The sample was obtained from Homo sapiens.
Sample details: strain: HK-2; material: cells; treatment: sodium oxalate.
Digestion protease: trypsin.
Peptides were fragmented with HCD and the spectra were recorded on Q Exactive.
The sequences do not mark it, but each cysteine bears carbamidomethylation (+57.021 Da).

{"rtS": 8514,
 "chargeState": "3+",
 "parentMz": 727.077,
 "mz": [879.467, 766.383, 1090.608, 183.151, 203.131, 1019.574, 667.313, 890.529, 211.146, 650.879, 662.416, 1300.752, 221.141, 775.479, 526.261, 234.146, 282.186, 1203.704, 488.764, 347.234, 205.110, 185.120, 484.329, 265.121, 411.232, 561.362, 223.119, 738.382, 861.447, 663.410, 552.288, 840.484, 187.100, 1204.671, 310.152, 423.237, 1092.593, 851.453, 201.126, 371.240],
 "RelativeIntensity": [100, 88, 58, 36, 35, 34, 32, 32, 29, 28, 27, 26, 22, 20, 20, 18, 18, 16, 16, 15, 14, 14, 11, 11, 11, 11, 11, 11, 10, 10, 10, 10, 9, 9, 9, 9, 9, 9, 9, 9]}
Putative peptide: TAHLEDVLPLAEDITTILSK
Match probability: 0.99
Modifications: none; Chemical formula: C97H163N23O33; Intensity explained: 74%; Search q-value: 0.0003; Protein match: Vitamin D-binding protein (GC, Q3MHN5); Residues: 245-264; Protein's organism: Bos taurus; Precursor neutral mass: 2178.209 Da; Cleavage: one end was not made by the enzyme; Residues the ladder does not order: T1-H3, D13-I14, T16-I17, S19-K20
Peak identities: 879.467 b8, 766.383 b7, 1090.608 y10, 183.151 LP-CO internal, 1019.574 y9, 667.313 b6, 890.529 y8, 211.146 LP internal, 650.879 y12^2, 662.416 y6, 1300.752 y12, 234.146 y2, 282.186 PLA internal, 1203.704 y11, 488.764 b9^2, 347.234 y3, 561.362 y5, 738.382 a7, 861.447 b8-H2O, 552.288 b5, 310.152 b3, 423.237 b4, 851.453 b16-H2O^2, 201.126 LS internal